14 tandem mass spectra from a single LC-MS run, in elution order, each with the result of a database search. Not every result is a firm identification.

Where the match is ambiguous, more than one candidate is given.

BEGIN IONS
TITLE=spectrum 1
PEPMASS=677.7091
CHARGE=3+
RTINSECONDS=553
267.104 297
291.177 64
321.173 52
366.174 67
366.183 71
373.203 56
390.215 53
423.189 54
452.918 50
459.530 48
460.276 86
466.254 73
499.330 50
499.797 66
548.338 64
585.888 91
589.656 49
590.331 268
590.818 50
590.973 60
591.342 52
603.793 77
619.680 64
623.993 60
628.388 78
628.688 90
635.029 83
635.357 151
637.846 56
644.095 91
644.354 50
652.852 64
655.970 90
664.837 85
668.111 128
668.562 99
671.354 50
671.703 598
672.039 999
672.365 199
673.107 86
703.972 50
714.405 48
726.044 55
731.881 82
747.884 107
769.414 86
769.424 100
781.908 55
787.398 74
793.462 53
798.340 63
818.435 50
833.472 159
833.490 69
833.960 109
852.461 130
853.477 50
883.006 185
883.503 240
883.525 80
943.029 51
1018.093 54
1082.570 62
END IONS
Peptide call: EHVKSVTAPYKYPRKVE
Confidence: 90%
Molecular formula: C93H147N25O26; Calculated monoisotopic mass: 2030.0949 Da; Mass error: +5.2 ppm; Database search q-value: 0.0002; Protein: Acyl-coenzyme A synthetase ACSM2, mitochondrial (Acsm2, Q8K0L3); Taxon: Mus musculus; Residues whose order the peaks leave open: E1-H2, S5-A8, P9-Y10, K11-E17
Peaks accounted for:
mz,ion
672.039,prec-NH3^3+
671.703,prec-H2O^3+
590.331,y9^2+
883.503,y15^2+ isotope
883.006,y15^2+
833.472,y14^2+
852.461,b8
769.424,y13^2+
460.276,y7^2+
466.254,b9-H2O^2+
366.174,b3
943.029,y16-NH3^2+

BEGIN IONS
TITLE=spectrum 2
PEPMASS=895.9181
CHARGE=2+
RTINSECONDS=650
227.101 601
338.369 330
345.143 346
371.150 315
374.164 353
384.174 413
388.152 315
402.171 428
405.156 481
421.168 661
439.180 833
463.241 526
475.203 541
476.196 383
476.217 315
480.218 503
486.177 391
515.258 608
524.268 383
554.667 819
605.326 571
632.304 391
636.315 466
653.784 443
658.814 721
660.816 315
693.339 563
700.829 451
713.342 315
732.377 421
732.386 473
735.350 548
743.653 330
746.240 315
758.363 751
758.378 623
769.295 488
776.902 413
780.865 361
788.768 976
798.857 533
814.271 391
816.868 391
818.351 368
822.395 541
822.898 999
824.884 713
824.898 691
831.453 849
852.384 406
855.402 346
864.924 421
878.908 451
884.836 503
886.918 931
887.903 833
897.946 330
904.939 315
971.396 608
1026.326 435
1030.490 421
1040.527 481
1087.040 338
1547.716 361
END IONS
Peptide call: (+42.01)-TTETGPDSEVKKAQEE
Confidence: 90%
Molecular formula: C73H119N19O33; Calculated monoisotopic mass: 1789.8218 Da; Mass error: -0.1 ppm; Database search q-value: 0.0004; Protein: Band 4.1-like protein 1 (Epb41l1, Q9Z2H5); Taxon: Mus musculus; Residues whose order the peaks leave open: T1-T4, G5-D7, S8-E9, Q14-E15
Peaks accounted for:
mz,ion
822.898,b15^2+ isotope
886.918,prec-H2O^2+
831.453,y7
658.814,y12^2+
515.258,y9-H2O^2+
227.101,b2-H2O
475.203,b4
822.395,b15^2+
405.156,y3
732.386,y6
700.829,y13-NH3^2+
1030.490,y9-NH3
476.196,y4
524.268,y9^2+

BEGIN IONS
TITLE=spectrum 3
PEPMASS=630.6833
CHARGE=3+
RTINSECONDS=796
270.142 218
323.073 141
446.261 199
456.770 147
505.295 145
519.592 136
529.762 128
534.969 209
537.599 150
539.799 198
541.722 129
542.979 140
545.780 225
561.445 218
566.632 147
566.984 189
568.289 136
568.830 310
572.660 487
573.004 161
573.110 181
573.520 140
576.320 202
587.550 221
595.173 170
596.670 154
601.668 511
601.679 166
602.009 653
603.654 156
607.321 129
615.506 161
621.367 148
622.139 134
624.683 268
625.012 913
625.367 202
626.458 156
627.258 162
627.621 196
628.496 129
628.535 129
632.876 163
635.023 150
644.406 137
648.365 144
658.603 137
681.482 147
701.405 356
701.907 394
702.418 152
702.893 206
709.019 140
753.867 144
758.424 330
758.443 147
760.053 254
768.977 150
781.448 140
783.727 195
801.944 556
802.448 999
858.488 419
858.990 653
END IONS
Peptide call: SSLSNHKYVPRRAVLY
Confidence: 90%
Molecular formula: C85H136N26O23; Calculated monoisotopic mass: 1889.0272 Da; Mass error: +0.5 ppm; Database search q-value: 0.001; Protein: Citramalyl-CoA lyase, mitochondrial (Clybl, Q8R4N0); Taxon: Mus musculus; Residues whose order the peaks leave open: Y8-R11, R12-Y16
Peaks accounted for:
mz,ion
802.448,y13^2+ isotope
625.012,prec-NH3^3+
858.990,y14^2+ isotope
801.944,y13^2+
601.668,y15^3+
572.660,y14^3+
858.488,y14^2+
701.907,y11^2+ isotope
701.405,y11^2+
758.424,y12^2+
568.830,y9^2+
624.683,prec-H2O^3+
270.142,b3-H2O
632.876,y10^2+
621.367,y5

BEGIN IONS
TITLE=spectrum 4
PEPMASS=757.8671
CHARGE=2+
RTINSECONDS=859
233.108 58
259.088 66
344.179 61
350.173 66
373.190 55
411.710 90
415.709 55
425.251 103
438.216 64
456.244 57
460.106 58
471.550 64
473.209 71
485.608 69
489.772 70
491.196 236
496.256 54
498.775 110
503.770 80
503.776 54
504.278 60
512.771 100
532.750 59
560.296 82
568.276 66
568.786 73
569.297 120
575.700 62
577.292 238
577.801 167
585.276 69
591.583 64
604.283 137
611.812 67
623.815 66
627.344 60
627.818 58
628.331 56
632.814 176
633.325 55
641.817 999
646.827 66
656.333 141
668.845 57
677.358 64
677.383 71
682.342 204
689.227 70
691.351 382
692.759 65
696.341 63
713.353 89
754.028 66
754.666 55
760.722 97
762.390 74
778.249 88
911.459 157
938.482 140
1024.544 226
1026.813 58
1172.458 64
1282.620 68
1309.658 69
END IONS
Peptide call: APKGASGSGPTIEEVD
Confidence: 99%
Molecular formula: C63H103N17O26; Calculated monoisotopic mass: 1513.7260 Da; Mass error: -4.2 ppm; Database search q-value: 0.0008; Residues whose order the peaks leave open: A1-A5, S6-G7, P10-T11
Peaks accounted for:
mz,ion
641.817,b14^2+
691.351,b15^2+
577.292,b13^2+
491.196,y4
1024.544,b12
682.342,b15-H2O^2+
632.814,b14-H2O^2+
911.459,b11
656.333,b8
604.283,y5
569.297,b7
425.251,b5
512.771,b12^2+
713.353,b9
503.770,b12-H2O^2+
568.786,b13-NH3^2+
1282.620,b14
696.341,b9-NH3
344.179,internal TIE

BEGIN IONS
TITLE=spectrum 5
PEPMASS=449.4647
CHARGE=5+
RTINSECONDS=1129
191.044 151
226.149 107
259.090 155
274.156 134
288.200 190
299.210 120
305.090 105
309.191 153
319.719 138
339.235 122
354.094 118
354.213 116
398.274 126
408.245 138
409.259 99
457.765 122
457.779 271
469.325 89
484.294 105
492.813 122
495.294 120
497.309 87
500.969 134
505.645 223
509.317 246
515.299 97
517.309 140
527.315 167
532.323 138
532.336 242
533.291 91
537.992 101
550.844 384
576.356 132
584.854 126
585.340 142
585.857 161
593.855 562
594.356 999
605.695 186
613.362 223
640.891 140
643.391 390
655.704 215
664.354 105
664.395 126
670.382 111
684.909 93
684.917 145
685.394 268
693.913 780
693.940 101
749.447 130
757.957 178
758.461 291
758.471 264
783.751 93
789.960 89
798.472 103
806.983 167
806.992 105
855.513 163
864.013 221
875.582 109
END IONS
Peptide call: FIEELPKTVSGKVKRNELR
Confidence: 90%
Molecular formula: C100H171N29O29; Calculated monoisotopic mass: 2242.2798 Da; Mass error: +3.3 ppm; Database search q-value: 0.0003; Protein: Acyl-coenzyme A synthetase ACSM3, mitochondrial (Acsm3, Q3UNX5); Taxon: Mus musculus; Residues whose order the peaks leave open: F1-L5, S10-K12, K14-E17, L18-R19
Peaks accounted for:
mz,ion
693.913,y12^2+
593.855,y10^2+
643.391,y11^2+
758.461,y13^2+ isotope
457.779,y7^2+
685.394,y12-NH3^2+
505.645,y13^3+
288.200,y2
757.957,y13^2+
585.340,y10-NH3^2+
408.245,y6^2+
749.447,y13-NH3^2+
584.854,y10-H2O^2+
537.992,y14^3+
684.909,y12-H2O^2+

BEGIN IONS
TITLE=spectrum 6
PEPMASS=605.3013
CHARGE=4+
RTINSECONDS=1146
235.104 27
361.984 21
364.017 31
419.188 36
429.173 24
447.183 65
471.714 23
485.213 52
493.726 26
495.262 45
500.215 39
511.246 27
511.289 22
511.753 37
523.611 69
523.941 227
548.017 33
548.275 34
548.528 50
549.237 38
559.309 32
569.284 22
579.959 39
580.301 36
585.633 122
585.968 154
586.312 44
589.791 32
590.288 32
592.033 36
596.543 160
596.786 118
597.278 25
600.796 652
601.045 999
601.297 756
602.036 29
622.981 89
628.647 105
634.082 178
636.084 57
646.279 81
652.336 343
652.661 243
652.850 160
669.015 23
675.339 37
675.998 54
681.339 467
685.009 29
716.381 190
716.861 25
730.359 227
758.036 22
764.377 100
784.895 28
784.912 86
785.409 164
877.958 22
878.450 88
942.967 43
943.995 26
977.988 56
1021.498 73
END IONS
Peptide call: QTFSAEWHQWKSTHRRLYG
Confidence: 99%
Molecular formula: C110H156N34O29; Calculated monoisotopic mass: 2417.1777 Da; Mass error: -0.7 ppm; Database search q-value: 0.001; Protein: Procathepsin L (Ctsl, P06797); Taxon: Mus musculus; Residues whose order the peaks leave open: Q1-T2, Q9-W10, S12-G19
Peaks accounted for:
mz,ion
601.045,prec-NH3^4+
601.297,prec-NH3^4+ isotope
600.796,prec-H2O^4+
681.339,y16^3+
652.336,y15^3+
730.359,y17^3+
716.381,y11^2+
585.968,y13^3+ isotope
585.633,y13^3+
628.647,y14^3+
784.912,y12^2+
646.279,b6-H2O
1021.498,y16^2+
523.611,y12^3+
447.183,b4-NH3
977.988,y15^2+
485.213,b8-H2O^2+
495.262,y8^2+
549.237,b9-H2O^2+
559.309,y9^2+
877.958,y13^2+

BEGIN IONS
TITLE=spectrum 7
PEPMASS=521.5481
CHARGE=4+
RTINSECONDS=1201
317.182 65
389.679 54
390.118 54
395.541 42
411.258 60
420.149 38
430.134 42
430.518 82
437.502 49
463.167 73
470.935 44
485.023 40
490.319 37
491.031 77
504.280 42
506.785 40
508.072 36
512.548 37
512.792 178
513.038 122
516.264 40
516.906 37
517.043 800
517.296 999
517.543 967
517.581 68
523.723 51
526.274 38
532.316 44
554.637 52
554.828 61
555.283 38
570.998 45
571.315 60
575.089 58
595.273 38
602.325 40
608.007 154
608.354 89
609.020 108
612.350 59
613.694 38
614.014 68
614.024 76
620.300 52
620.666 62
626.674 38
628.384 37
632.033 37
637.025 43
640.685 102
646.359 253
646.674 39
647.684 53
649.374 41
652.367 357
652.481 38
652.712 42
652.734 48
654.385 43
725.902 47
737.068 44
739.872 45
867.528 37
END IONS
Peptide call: NIRLNRVLENLDRSKDK
Confidence: 90%
Molecular formula: C87H155N31O28; Calculated monoisotopic mass: 2082.1658 Da; Mass error: -1.2 ppm; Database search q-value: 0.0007; Protein: BRI3-binding protein (Bri3bp, Q8BXV2); Taxon: Mus musculus; Residues whose order the peaks leave open: N1-L8, N10-D12, R13-K15
Peaks accounted for:
mz,ion
517.296,prec-NH3^4+
517.543,prec-NH3^4+ isotope
517.043,prec-H2O^4+
646.359,b16^3+
608.007,b15^3+
317.182,y5^2+
554.828,b9^2+
725.902,b12^2+
490.319,b8^2+

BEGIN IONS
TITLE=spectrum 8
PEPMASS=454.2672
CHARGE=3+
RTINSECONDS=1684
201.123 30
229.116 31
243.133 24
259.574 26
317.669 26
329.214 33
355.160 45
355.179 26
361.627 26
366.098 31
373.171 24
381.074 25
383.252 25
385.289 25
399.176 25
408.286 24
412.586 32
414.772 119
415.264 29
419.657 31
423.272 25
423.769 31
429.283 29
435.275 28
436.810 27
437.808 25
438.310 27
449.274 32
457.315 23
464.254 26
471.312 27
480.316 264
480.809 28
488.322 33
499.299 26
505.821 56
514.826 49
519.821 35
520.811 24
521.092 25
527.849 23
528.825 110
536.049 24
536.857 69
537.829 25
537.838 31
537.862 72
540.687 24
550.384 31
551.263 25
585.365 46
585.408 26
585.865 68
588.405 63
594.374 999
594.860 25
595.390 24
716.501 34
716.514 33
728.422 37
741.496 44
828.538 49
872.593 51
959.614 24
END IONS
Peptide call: (+42.01)-MDLSGVKKKSLL
Confidence: 99%
Molecular formula: C60H109N15O18S; Calculated monoisotopic mass: 1359.7796 Da; Mass error: +0.1 ppm; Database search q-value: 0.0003; Protein: RNA-binding protein with serine-rich domain 1 (Rnps1, Q99M28); Taxon: Mus musculus; Residues whose order the peaks leave open: K8-L12
Peaks accounted for:
mz,ion
594.374,y11^2+
480.316,y9^2+
536.857,y10^2+
585.865,y11-NH3^2+
588.405,y5
872.593,y8
585.365,y11-H2O^2+
716.501,y6
229.116,internal DL
201.123,internal LS
471.312,y9-H2O^2+
385.289,internal KKK
373.171,internal DLSG
959.614,y9
408.286,y7^2+
527.849,y10-H2O^2+
457.315,internal KKSL

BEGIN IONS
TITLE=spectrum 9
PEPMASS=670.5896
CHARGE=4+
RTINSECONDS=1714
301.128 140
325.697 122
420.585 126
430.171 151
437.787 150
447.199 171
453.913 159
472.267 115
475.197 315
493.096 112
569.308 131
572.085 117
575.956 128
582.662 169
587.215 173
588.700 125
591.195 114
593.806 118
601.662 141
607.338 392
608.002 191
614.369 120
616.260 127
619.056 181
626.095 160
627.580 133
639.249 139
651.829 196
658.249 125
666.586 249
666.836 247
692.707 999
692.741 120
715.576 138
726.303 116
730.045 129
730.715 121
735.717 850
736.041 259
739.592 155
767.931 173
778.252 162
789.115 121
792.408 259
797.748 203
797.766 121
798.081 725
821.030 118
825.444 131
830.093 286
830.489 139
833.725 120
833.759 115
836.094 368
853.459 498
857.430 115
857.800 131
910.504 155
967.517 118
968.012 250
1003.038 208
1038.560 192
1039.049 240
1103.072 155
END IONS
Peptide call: SSNWEAADLGNEERKQKFLRLMG
Confidence: 90%
Molecular formula: C115H183N35O37S; Calculated monoisotopic mass: 2678.3235 Da; Mass error: +2.2 ppm; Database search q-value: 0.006; Protein: Small acidic protein (Smap, Q9R0P4); Taxon: Mus musculus; Residues whose order the peaks leave open: S1-N3, D8-L9, G10-N11, E12-G23
Peaks accounted for:
mz,ion
692.707,y18^3+
735.717,y19^3+
853.459,y14^2+
475.197,b4
968.012,y16^2+ isotope
1003.038,y17^2+
797.748,y20^3+
1038.560,y18^2+
587.215,b5-NH3
767.931,y12^2+
447.199,a4
1103.072,y19^2+
430.171,internal NWE
569.308,y14^3+
658.249,b6-NH3
967.517,y16^2+

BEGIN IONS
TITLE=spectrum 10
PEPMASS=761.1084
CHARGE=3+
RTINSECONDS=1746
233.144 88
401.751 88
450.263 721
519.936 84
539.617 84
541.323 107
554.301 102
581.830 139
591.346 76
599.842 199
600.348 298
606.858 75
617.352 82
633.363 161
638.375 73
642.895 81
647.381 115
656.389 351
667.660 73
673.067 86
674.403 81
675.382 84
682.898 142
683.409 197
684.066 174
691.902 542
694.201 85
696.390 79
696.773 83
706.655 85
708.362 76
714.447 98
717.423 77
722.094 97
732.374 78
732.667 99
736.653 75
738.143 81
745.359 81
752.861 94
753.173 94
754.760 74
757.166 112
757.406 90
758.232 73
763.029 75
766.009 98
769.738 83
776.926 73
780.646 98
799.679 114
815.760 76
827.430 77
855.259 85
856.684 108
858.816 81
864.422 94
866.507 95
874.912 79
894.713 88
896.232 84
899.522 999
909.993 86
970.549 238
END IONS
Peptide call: RVKLESPTVSTLAPPSSGKLLT
Confidence: 60%
Peaks accounted for:
mz,ion
899.522,y9
450.263,y9^2+
691.902,b13^2+
656.389,b12^2+
970.549,y10
599.842,b11^2+
682.898,b13-H2O^2+
647.381,b12-H2O^2+

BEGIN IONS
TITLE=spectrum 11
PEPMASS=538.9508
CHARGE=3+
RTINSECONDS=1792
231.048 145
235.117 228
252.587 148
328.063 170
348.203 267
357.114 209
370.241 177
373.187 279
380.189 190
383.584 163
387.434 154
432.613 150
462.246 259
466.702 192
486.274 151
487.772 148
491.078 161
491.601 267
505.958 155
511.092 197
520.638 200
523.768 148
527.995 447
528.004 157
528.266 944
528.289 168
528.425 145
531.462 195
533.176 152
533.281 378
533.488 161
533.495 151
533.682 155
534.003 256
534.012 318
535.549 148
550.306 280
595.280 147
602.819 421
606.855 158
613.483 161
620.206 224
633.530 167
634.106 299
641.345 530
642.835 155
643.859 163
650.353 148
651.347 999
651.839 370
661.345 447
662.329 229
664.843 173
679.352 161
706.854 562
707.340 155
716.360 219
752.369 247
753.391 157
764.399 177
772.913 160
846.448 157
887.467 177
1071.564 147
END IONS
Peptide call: ALEPHINAQIMQLH
Confidence: 90%
Molecular formula: C71H115N21O20S; Calculated monoisotopic mass: 1613.8348 Da; Mass error: -2.6 ppm; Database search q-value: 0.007; Protein: Superoxide dismutase [Mn], mitochondrial (Sod2, P09671); Taxon: Mus musculus; Residues whose order the peaks leave open: A1-E3, H5-A8, M11-H14
Peaks accounted for:
mz,ion
651.347,y11^2+
528.266,y4
706.854,y12-H2O^2+
641.345,y5
661.345,internal PHINAQ
602.819,y10^2+
533.281,prec-NH3^3+
348.203,internal PHI
462.246,internal PHIN
752.369,y6-NH3
380.189,y3-NH3
664.843,b12-H2O^2+
846.448,b8
642.835,y11-NH3^2+
486.274,internal IMQL

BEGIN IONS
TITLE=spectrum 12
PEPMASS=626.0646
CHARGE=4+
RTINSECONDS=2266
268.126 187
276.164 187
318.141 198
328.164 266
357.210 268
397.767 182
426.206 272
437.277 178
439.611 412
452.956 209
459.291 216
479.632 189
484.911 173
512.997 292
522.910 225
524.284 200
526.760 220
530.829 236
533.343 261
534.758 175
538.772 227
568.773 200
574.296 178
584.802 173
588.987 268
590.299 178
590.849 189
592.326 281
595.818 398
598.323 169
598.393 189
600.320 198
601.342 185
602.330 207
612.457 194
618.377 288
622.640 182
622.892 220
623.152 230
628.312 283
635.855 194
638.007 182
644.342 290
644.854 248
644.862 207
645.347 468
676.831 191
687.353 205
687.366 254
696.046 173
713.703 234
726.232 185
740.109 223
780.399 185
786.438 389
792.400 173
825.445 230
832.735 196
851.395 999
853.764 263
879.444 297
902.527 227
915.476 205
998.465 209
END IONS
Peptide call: DTFPTFKFDDPKFEVIDKPQS
Confidence: 90%
Molecular formula: C117H169N25O36; Calculated monoisotopic mass: 2500.2162 Da; Mass error: +5.2 ppm; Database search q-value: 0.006; Protein: ATP synthase peripheral stalk subunit F6, mitochondrial (Atp5pf, P97450); Taxon: Mus musculus; Residues whose order the peaks leave open: D1-D10, K12-F13, I16-S21
Peaks accounted for:
mz,ion
595.818,y10^2+
786.438,y7
644.342,y11^2+
687.366,y6
915.476,y8

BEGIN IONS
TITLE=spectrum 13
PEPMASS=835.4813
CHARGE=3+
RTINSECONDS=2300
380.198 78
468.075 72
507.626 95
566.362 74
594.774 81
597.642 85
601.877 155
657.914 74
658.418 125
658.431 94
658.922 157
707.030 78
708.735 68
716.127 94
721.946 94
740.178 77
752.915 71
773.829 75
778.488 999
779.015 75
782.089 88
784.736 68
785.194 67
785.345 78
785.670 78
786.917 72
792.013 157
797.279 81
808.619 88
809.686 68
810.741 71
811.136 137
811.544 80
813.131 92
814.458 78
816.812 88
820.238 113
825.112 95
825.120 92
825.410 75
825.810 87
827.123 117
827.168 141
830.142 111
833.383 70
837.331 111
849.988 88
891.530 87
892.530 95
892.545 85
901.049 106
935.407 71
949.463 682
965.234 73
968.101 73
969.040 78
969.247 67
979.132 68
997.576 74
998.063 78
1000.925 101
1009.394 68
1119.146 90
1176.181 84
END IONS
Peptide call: SRQYKLLIKALQLPEPDLEIH
Confidence: 90%
Molecular formula: C115H190N30O32; Calculated monoisotopic mass: 2503.4162 Da; Mass error: +2.3 ppm; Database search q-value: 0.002; Protein: Transmembrane protein 126A (Tmem126a, Q9D8Y1); Taxon: Mus musculus; Residues whose order the peaks leave open: S1-L11, P14-E15, P16-D17, L18-H21
Peaks accounted for:
mz,ion
778.488,b13^2+
949.463,y8
721.946,b12^2+
891.530,b15^2+
657.914,b11^2+
997.576,b17^2+

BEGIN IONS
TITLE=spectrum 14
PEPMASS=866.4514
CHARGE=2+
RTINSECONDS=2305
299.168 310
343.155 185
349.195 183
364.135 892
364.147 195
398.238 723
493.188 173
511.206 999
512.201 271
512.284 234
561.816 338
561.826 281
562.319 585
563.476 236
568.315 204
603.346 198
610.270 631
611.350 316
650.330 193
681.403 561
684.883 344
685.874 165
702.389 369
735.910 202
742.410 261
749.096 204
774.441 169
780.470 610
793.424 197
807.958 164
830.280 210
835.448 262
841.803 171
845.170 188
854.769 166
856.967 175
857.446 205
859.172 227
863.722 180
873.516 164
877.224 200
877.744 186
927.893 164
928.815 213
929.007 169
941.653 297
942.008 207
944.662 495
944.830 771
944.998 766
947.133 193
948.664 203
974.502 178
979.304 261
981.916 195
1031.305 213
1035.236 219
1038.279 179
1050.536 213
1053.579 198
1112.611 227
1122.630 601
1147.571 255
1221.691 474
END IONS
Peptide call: GSRGPLLVQDVVFTDE
Confidence: 90%
Molecular formula: C76H122N20O26; Calculated monoisotopic mass: 1730.8839 Da; Mass error: +2.5 ppm; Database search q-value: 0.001; Protein: Catalase (Cat, P24270); Taxon: Mus musculus; Residues whose order the peaks leave open: G1-L6, Q9-D10, T14-E16
Peaks accounted for:
mz,ion
511.206,y4
364.135,y3
610.270,y5
780.470,b8
1122.630,b11
681.403,b7
1221.691,b12
684.883,b13^2+
561.816,b11^2+
611.350,b12^2+
512.284,b10^2+
857.446,prec-H2O^2+
568.315,b6
364.147,internal FTD
493.188,y4-H2O

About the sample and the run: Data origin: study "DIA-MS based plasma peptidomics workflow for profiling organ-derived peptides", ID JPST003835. The specimen is from Mus musculus. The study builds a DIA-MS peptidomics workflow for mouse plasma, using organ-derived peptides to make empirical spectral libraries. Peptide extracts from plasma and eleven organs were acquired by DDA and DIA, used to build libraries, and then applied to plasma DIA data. Sample conditions: material: kidney; extract: endogenous peptide extract. The analysis was done without digesting the sample with a protease. The spectra were recorded on timsTOF HT.